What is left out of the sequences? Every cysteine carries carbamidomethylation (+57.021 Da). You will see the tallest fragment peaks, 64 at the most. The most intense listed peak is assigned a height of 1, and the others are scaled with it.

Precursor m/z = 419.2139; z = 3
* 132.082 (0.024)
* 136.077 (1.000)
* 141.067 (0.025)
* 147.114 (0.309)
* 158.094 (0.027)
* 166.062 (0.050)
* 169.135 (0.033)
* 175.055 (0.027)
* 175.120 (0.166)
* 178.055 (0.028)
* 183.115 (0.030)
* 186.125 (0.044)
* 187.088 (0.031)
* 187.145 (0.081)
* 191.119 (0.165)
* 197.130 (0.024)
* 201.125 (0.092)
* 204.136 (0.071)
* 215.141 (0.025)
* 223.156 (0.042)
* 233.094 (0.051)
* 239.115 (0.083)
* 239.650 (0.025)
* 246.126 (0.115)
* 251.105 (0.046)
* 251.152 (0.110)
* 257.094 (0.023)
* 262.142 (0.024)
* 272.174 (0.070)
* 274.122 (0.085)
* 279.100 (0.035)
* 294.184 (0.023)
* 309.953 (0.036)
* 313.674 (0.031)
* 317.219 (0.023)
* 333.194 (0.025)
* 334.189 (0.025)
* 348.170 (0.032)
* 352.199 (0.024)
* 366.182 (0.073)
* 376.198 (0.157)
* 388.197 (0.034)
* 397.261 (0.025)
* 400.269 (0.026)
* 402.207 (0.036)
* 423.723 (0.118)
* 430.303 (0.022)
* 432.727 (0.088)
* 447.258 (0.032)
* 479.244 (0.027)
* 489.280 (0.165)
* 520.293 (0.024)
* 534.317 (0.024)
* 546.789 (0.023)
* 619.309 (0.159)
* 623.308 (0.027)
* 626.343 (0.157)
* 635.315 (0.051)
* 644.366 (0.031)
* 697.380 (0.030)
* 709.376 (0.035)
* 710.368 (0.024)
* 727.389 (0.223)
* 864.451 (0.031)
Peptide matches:
- YDIHTHLSNR (prob. 0.99)
Monoisotopic mass: 1254.6105 Da
Error: +7.4 ppm
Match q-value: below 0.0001
Protein match: Uncharacterized protein (A0A8R2LVC1)
Location: 178-187
Species: Bombyx mori
Measured neutral mass: 1254.620 Da
Stretches of unproven order: S8-N9
Interpreted peaks: 175.12 is y1, 376.20 is y3, 489.28 is y4, 626.34 is y5, 313.67 is y5²⁺, 727.39 is y6, 864.45 is y7, 432.73 is y7²⁺, 546.79 is y9²⁺, 279.10 is b2, 158.09 is y1-NH3, 709.38 is y6-H2O, 710.37 is y6-NH3, 423.72 is y7-H2O²⁺, 251.11 is a2, 183.12 is LS-H2O internal, 201.13 is LS internal, 223.16 is IH-CO internal, 239.12 is HT internal, 251.15 is IH internal, 334.19 is IHT-H2O internal, 352.20 is IHT internal, 366.18 is DIH internal, 136.08 is imm. Y

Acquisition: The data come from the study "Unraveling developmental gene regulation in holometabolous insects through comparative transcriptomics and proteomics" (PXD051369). The sample originates from Bombyx mori. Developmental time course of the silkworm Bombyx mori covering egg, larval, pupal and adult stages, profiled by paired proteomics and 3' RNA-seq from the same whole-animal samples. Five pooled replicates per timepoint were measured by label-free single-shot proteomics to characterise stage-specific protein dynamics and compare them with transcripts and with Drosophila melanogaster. The sample: material: whole animal; time: egg, freshly laid (white); stage: egg. The peptides result from digestion with trypsin. Setup: Orbitrap Exploris 480, HCD.